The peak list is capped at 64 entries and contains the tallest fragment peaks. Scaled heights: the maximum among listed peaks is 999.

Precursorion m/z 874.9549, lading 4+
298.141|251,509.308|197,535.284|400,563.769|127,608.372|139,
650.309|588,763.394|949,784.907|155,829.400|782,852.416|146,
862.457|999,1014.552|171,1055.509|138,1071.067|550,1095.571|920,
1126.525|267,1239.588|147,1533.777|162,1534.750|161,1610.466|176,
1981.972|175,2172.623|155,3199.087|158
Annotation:
  862.457 y8
  763.394 y7
  829.400 b8
  650.309 y6
  1071.067 y21 2+
  535.284 y5
  1126.525 b11
  298.141 internal APE
  1533.777 y14
  1239.588 b12-H2O
  1055.509 b10
  563.769 b11 2+
Possible sequences:
- GFM(+15.99)IGHVAPEAMVGGPIALVKEGDEIVIDTATSR | 90%
Chemical formula: C153H250N40O49S2; Matched intensity: 68%; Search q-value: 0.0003; Protein's organism: Nitrososphaera viennensis; Neutral mass: 3495.790 Da

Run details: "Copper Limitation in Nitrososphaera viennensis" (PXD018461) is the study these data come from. Sample organism: Nitrososphaera viennensis EN76. Sample details: strain: EN76; material: cells; treatment: copper limitation (TETA chelator); time: 13 days; extract: TRIzol protein extract. Enzyme: trypsin. The mass spectrometer was Q Exactive Plus. These are deconvoluted peaks, so an ion of higher charge, the precursor included, can appear at its 1+ m/z.